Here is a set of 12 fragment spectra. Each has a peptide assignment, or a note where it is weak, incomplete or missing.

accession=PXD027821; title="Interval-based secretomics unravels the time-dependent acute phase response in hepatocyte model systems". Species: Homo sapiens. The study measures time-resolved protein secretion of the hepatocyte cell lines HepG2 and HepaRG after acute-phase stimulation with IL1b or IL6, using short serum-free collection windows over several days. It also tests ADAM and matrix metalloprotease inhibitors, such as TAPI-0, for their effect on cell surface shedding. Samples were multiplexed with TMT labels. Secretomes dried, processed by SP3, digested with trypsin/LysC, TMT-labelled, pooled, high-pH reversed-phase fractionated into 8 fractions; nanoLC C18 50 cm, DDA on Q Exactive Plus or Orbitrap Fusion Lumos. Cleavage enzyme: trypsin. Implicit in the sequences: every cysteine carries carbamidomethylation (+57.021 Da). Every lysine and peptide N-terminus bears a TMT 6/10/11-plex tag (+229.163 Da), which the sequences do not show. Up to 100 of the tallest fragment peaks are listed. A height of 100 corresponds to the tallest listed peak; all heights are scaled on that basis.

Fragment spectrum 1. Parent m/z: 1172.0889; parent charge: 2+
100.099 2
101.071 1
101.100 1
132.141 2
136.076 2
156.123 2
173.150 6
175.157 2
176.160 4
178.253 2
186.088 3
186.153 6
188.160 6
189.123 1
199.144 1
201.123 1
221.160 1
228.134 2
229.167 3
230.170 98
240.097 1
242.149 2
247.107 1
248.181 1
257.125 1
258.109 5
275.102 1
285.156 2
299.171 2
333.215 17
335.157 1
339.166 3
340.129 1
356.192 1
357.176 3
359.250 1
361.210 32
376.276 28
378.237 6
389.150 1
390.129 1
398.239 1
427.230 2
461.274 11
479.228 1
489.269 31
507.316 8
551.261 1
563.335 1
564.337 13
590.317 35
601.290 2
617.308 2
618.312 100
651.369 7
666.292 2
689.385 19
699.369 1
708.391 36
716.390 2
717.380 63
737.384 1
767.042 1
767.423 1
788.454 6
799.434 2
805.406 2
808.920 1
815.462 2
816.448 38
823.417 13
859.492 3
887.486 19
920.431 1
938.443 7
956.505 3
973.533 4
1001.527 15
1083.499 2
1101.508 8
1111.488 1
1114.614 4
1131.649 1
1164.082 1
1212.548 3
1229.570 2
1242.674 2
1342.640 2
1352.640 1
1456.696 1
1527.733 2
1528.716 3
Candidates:
1) MQEVVANLQYDDGSGMK (firm)
Modified residues: only the fixed ones; Precursor mass error: -0.8 ppm; Matched intensity: 89%; Cleavages seen: 16 of 16; Residues the ladder does not order: none
Assigned peaks:
101.071 → immonium Q
136.076 → immonium Y
186.088 → internal AN
199.144 → internal VV
228.134 → internal NL
230.170 → cleaved tag
240.097 → internal QE-H2O
242.149 → internal LQ
258.109 → internal QE
285.156 → internal VAN
299.171 → internal ANL
333.215 → a1
339.166 → internal QEV-H2O
356.192 → internal NLQ
357.176 → internal QEV
359.250 → y1-NH3
361.210 → b1
376.276 → y1
398.239 → internal VANL
427.230 → internal ANLQ
461.274 → a2
489.269 → b2
507.316 → y2
551.261 → y8 2+
564.337 → y3
590.317 → a3
601.290 → b3-NH3
618.312 → b3
651.369 → y4
689.385 → a4
699.369 → b4-H2O
708.391 → y5
717.380 → b4
788.454 → a5
805.406 → y6-H2O
816.448 → b5
823.417 → y6
859.492 → a6
887.486 → b6
920.431 → y7-H2O
938.443 → y7
973.533 → a7
1001.527 → b7
1083.499 → y8-H2O
1101.508 → y8
1114.614 → b8
1212.548 → y9-NH3
1229.570 → y9
1242.674 → b9
1342.640 → y10
1456.696 → y11
1527.733 → y12

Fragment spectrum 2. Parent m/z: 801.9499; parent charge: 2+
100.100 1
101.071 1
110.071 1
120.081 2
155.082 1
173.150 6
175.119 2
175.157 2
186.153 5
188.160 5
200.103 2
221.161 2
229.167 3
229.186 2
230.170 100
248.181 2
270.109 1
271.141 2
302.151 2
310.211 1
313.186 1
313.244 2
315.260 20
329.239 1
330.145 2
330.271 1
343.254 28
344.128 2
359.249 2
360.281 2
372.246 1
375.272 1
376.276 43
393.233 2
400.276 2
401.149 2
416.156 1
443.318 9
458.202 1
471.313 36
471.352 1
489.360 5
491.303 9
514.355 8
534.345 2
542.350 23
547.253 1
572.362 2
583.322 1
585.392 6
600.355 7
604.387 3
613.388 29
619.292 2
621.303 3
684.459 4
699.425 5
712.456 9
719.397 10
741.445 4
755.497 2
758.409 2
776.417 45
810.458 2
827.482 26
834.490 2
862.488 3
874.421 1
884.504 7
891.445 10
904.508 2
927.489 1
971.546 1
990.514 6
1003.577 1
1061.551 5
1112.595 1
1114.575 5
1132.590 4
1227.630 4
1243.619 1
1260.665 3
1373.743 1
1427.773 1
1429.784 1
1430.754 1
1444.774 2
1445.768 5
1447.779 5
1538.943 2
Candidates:
1) LQAAVDGPMDK (firm)
Modified residues: only the fixed ones; Precursor mass error: -0.0 ppm; Matched intensity: 79%; Cleavages seen: 9 of 10; Residues the ladder does not order: P8-M9
Assigned peaks:
101.071 → immonium Q
155.082 → internal GP
200.103 → internal QA
230.170 → cleaved tag
270.109 → internal DGP
271.141 → internal QAA
315.260 → a1
343.254 → b1
344.128 → internal PMD
359.249 → y1-NH3
376.276 → y1
401.149 → internal DGPM
443.318 → a2
471.313 → b2
491.303 → y2
514.355 → a3
542.350 → b3
585.392 → a4
613.388 → b4
684.459 → a5
712.456 → b5
719.397 → y4
758.409 → y5-H2O
776.417 → y5
810.458 → b6-NH3
827.482 → b6
874.421 → y6-NH3
884.504 → b7
891.445 → y6
990.514 → y7
1061.551 → y8
1112.595 → b9
1114.575 → y9-H2O
1132.590 → y9
1227.630 → b10
1243.619 → y10-NH3

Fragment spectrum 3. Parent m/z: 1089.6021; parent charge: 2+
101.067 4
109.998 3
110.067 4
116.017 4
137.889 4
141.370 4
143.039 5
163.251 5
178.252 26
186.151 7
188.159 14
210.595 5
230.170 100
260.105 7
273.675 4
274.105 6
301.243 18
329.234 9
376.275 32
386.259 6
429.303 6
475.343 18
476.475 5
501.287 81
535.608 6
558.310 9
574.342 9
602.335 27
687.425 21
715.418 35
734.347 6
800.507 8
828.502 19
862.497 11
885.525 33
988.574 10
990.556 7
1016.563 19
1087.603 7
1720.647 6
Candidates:
1) VGDTLLGMATQCVQVK (firm)
Modified residues: only the fixed ones; Precursor mass error: -2.6 ppm; Matched intensity: 79%; Cleavages seen: 13 of 15; Residues the ladder does not order: C12-Q14
Assigned peaks:
230.170 → cleaved tag
260.105 → internal CV
274.105 → internal GDT
301.243 → a1
329.234 → b1
376.275 → y1
386.259 → b2
475.343 → y2
501.287 → b3
574.342 → a4
602.335 → b4
687.425 → a5
715.418 → b5
800.507 → a6
828.502 → b6
862.497 → y5
885.525 → b7
988.574 → a8
990.556 → y6
1016.563 → b8
1087.603 → b9

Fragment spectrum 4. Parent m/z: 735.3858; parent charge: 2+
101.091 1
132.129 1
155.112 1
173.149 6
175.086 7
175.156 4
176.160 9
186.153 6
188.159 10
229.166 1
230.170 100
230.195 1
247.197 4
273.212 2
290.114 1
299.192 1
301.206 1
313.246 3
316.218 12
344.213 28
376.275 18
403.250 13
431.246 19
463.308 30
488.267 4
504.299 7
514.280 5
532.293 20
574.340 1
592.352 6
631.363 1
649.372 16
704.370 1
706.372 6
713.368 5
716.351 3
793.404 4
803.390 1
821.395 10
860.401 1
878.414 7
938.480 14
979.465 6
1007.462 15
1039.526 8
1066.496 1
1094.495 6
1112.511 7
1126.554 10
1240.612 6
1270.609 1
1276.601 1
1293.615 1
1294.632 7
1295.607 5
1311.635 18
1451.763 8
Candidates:
1) NSATGMSESK (tentative)
2) NSTAGMESSK (speculative)
3) NSATGMESSK (speculative)
These differ by one swap of neighbours.
Assigned peaks, taking the likeliest candidate:
230.170 → cleaved tag
290.114 → internal TGM
316.218 → a1
344.213 → b1
376.275 → y1
403.250 → a2
431.246 → b2
463.308 → y2
574.340 → y3-H2O
592.352 → y3
793.404 → y5-NH3
860.401 → b7-H2O
878.414 → b7
979.465 → a8
1007.462 → b8
1039.526 → y8
1066.496 → a9
1094.495 → b9
1126.554 → y9

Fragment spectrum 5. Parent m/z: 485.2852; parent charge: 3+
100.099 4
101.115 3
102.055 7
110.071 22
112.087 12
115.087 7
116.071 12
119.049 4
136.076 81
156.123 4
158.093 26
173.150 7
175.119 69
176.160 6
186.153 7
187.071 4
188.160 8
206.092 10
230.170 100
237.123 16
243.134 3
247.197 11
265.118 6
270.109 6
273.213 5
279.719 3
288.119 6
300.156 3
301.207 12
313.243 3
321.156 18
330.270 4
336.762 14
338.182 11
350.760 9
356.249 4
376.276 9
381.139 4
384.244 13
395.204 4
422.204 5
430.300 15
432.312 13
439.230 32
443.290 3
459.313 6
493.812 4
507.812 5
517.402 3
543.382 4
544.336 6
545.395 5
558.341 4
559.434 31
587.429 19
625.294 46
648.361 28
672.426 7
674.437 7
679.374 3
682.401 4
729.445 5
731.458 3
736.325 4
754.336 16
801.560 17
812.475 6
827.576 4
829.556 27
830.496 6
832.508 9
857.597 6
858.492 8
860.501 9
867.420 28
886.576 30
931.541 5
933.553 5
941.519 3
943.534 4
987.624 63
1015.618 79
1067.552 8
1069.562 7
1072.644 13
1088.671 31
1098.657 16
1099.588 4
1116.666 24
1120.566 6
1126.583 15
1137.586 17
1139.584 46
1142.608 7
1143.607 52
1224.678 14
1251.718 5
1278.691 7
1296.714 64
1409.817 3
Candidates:
1) KLEGETYR (firm)
Modified residues: only the fixed ones; Precursor mass error: -0.3 ppm; Matched intensity: 55%; Cleavages seen: 7 of 7; Residues the ladder does not order: none
Assigned peaks:
102.055 → immonium E
112.087 → immonium R-NH3
136.076 → immonium Y
158.093 → y1-NH3
175.119 → y1
230.170 → cleaved tag
270.109 → internal GET-H2O
288.119 → internal GET
300.156 → internal LEG
321.156 → y2-NH3
338.182 → y2
350.760 → b2 2+
422.204 → y3-NH3
439.230 → y3
559.434 → a1
587.429 → b1
625.294 → y5
736.325 → y6-H2O
754.336 → y6
801.560 → a3
829.556 → b3
867.420 → y7
886.576 → b4
987.624 → a5
1015.618 → b5
1088.671 → a6
1098.657 → b6-H2O
1116.666 → b6

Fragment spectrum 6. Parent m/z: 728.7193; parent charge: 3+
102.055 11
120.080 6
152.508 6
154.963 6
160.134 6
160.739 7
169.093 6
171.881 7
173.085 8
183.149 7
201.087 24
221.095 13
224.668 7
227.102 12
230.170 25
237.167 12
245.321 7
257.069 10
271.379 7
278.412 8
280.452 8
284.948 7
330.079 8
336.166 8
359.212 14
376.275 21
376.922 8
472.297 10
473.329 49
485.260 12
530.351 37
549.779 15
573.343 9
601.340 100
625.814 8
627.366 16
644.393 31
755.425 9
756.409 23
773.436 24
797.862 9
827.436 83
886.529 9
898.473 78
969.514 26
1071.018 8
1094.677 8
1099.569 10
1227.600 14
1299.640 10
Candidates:
1) ELEPEAAEEALENGPK (firm)
Modified residues: only the fixed ones; Precursor mass error: -0.1 ppm; Matched intensity: 72%; Cleavages seen: 12 of 15; Residues the ladder does not order: P4-E5, A10-L11
Assigned peaks:
102.055 → immonium E
201.087 → internal EA
227.102 → internal EP
230.170 → cleaved tag
237.167 → y2 2+
359.212 → b1
376.275 → y1
472.297 → b2
473.329 → y2
530.351 → y3
573.343 → a3
601.340 → b3
627.366 → y4-NH3
644.393 → y4
755.425 → y5-H2O
756.409 → y5-NH3
773.436 → y5
827.436 → b5
898.473 → b6
969.514 → b7
1227.600 → b9

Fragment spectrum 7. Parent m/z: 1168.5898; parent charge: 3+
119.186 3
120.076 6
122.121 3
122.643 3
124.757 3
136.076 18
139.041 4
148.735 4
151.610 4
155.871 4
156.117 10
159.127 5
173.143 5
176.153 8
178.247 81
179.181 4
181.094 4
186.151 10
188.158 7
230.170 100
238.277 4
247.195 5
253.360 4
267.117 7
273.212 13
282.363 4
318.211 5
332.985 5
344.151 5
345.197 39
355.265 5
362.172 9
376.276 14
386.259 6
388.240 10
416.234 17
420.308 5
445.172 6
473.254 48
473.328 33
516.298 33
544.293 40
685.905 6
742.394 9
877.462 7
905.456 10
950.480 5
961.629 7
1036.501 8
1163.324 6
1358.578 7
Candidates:
1) DAGAPTYMYEFQYRPSFSSDMKPK (good)
Modified residues: only the fixed ones; Precursor mass error: -1.0 ppm; Matched intensity: 60%; Cleavages seen: 10 of 23; Residues the ladder does not order: P5-T6, Y9-D20, M21-K22
Assigned peaks:
136.076 → immonium Y
230.170 → cleaved tag
345.197 → b1
362.172 → internal PTY
376.276 → y1
388.240 → a2
416.234 → b2
473.254 → b3
473.328 → y2
516.298 → a4
544.293 → b4
742.394 → b6
877.462 → a7
905.456 → b7
961.629 → y4
1036.501 → b8

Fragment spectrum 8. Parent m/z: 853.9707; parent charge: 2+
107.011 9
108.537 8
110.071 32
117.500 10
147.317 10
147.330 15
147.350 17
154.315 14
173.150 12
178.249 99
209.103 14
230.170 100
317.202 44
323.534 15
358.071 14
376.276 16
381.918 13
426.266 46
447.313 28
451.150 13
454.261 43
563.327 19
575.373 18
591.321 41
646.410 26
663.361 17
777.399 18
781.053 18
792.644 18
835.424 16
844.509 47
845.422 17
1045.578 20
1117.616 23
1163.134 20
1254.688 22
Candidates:
1) SHHANSPTAGAAK (firm)
Modified residues: only the fixed ones; Precursor mass error: +0.2 ppm; Matched intensity: 56%; Cleavages seen: 9 of 12; Residues the ladder does not order: N5-S6, P7-T8, G10-A11
Assigned peaks:
110.071 → immonium H
209.103 → internal HA
230.170 → cleaved tag
317.202 → b1
376.276 → y1
426.266 → a2
447.313 → y2
454.261 → b2
563.327 → a3
575.373 → y4
591.321 → b3
646.410 → y5
844.509 → y7
845.422 → b6-H2O
1045.578 → y9

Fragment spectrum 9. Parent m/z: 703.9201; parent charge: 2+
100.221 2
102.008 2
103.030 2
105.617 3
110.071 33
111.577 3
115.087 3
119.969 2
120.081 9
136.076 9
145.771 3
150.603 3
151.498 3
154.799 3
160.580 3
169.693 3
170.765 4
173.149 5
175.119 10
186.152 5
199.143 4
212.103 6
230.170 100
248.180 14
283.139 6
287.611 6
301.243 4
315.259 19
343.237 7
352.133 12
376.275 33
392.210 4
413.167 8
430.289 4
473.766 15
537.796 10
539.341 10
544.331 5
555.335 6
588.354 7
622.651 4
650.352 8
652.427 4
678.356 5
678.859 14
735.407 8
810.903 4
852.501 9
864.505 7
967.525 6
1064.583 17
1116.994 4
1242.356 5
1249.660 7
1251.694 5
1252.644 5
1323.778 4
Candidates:
1) IPDAEIYK (firm)
Modified residues: only the fixed ones; Precursor mass error: +2.4 ppm; Matched intensity: 44%; Cleavages seen: 6 of 7; Residues the ladder does not order: A4-E5
Assigned peaks:
136.076 → immonium Y
230.170 → cleaved tag
315.259 → a1
376.275 → y1
413.167 → internal PDAE
539.341 → y2
555.335 → b3
652.427 → y3
852.501 → y5
967.525 → y6
1064.583 → y7

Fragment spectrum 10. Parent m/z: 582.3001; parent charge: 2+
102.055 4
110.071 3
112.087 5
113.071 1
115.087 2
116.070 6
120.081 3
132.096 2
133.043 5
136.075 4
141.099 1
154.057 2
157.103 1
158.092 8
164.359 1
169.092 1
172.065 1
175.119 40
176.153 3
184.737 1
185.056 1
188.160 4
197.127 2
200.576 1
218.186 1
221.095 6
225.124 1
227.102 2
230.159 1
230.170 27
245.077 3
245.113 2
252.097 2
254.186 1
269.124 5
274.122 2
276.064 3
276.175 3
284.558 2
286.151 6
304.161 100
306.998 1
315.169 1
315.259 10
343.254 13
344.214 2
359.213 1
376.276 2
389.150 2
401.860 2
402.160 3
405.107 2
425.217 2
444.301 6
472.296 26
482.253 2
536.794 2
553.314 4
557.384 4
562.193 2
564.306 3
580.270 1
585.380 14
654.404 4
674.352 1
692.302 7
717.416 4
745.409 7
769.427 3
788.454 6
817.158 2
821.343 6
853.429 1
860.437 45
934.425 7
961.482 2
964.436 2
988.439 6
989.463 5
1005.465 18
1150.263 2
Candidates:
1) LELCDER (firm)
Modified residues: only the fixed ones; Precursor mass error: +0.1 ppm; Matched intensity: 70%; Cleavages seen: 6 of 6; Residues the ladder does not order: none
Assigned peaks:
102.055 → immonium E
112.087 → immonium R-NH3
133.043 → immonium C(cam)
158.092 → y1-NH3
175.119 → y1
230.170 → cleaved tag
245.077 → internal DE
274.122 → internal LC
276.064 → internal CD
286.151 → y2-H2O
304.161 → y2
315.259 → a1
343.254 → b1
389.150 → internal LCD
402.160 → y3-NH3
405.107 → internal CDE
444.301 → a2
472.296 → b2
557.384 → a3
562.193 → y4-NH3
585.380 → b3
692.302 → y5
717.416 → a4
745.409 → b4
821.343 → y6
860.437 → b5

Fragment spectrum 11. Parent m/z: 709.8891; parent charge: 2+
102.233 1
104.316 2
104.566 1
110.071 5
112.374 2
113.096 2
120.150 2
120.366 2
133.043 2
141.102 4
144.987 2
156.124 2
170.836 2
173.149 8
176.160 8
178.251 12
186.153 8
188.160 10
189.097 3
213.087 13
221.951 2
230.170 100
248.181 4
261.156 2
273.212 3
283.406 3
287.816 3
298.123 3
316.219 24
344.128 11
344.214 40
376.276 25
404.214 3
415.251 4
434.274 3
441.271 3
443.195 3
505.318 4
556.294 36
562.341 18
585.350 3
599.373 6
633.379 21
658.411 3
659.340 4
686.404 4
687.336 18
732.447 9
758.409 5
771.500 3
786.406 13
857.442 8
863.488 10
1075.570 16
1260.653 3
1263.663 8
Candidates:
1) NPDMVAGEK (firm)
Modified residues: only the fixed ones; Precursor mass error: -0.3 ppm; Matched intensity: 73%; Cleavages seen: 8 of 8; Residues the ladder does not order: none
Assigned peaks:
213.087 → internal PD
230.170 → cleaved tag
316.219 → a1
344.128 → internal PDM
344.214 → b1
376.276 → y1
441.271 → b2
443.195 → internal PDMV
505.318 → y2
556.294 → b3
562.341 → y3
633.379 → y4
659.340 → a4
687.336 → b4
732.447 → y5
758.409 → a5
786.406 → b5
857.442 → b6
863.488 → y6
1075.570 → y8

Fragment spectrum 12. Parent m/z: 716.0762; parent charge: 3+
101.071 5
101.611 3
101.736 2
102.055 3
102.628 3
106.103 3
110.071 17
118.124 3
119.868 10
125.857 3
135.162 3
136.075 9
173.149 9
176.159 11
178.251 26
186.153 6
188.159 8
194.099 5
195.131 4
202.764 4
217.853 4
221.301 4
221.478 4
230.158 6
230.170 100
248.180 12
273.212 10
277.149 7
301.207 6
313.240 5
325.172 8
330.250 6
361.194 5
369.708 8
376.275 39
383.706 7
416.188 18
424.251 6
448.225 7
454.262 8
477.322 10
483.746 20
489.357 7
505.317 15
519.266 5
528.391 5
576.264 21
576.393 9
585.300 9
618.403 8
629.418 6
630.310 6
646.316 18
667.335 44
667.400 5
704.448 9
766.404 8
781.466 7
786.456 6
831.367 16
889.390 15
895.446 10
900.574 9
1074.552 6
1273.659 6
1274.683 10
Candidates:
1) ACDTPDKPVQVTK (firm)
Modified residues: only the fixed ones; Precursor mass error: -0.2 ppm; Matched intensity: 36%; Cleavages seen: 8 of 12; Residues the ladder does not order: C2-D3, T4-D6, P8-V9
Assigned peaks:
101.071 → immonium Q
230.158 → y2-H2O 2+
230.170 → cleaved tag
273.212 → a1
301.207 → b1
376.275 → y1
477.322 → y2
576.264 → b3
576.393 → y3
629.418 → y7 2+
667.400 → internal PDKP
704.448 → y4
889.390 → b6
900.574 → y6